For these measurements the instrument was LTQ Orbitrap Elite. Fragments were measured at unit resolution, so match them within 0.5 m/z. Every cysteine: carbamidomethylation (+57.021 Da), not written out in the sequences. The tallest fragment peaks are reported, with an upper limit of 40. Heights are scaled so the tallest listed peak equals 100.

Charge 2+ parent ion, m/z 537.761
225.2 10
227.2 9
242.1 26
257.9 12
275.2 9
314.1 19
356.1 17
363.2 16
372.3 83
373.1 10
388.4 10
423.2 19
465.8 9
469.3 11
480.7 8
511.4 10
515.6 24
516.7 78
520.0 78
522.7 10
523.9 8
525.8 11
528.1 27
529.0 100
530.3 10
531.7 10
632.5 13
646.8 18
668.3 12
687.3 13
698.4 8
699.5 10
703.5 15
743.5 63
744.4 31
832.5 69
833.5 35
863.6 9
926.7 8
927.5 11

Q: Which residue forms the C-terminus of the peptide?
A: Lysine, written K.

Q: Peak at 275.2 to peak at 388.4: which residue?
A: The gap amounts to 113.2; the matching residue is leucine or isoleucine (L/I) at residue mass 113.1.

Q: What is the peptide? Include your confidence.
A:
* (-nh3)-CSTPEEIKK [very high]

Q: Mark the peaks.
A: {"y2": 275.2, "b3-H2O": 314.1, "y6++": 372.3, "y3": 388.4, "precursor-H2O++": 529.0, "b6": 687.3, "y6": 743.5, "y6 13C": 744.4}

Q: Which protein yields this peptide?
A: Destrin (Dstn, Q9R0P5), residues 23 to 31.